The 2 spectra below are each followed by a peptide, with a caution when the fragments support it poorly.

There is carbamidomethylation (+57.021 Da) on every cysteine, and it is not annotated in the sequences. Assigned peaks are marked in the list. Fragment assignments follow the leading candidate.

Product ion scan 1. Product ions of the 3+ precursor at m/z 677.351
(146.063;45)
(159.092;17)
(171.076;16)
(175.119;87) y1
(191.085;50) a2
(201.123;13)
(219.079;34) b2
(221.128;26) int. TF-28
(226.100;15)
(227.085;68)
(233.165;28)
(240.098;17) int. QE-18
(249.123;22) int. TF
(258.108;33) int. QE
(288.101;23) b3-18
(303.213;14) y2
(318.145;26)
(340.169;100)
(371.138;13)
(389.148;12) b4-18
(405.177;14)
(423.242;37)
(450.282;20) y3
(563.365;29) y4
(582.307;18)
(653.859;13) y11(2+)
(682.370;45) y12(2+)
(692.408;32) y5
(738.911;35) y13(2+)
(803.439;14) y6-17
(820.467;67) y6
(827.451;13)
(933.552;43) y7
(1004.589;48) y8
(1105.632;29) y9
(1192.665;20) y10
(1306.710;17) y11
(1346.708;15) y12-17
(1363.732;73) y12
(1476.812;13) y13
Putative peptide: MSSTFIGNSTAIQELFKR
Chance of being right: 80%
Also possible: M[Oxidation]ASTFIGNSTAIQELFKR (15%)
More than one peptide fits the precursor and some of the fragments.
Measured neutral mass: 2029.031 Da

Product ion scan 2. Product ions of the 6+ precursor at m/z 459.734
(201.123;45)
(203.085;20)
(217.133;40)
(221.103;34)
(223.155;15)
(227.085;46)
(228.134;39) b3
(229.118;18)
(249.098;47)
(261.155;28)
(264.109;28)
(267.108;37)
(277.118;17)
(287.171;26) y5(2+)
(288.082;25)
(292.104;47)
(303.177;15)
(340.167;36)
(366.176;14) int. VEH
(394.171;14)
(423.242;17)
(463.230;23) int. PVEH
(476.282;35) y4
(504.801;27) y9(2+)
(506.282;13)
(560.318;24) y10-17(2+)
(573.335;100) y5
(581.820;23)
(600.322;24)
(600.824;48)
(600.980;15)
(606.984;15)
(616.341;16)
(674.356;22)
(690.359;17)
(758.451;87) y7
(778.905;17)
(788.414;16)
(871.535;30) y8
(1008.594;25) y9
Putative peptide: GVAM[Oxidation]NPVEHPFGGGNHQHIGKPSTIR
Chance of being right: 80%
Also possible: none close
Measured neutral mass: 2752.360 Da

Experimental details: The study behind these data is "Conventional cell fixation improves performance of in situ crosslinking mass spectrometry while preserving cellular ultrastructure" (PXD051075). Species listed for the study: Escherichia coli and Homo sapiens. The sample: strain: A549; material: cells; treatment: 4% formaldehyde fixation + 0.1% Triton X-100 permeabilization; dose: 1 mM labeling reagent; time: 30 min labeling; medium: Ham's F-12K with 10% FBS. The protease used was trypsin. Precursors were fragmented using HCD; instrument: Orbitrap Eclipse.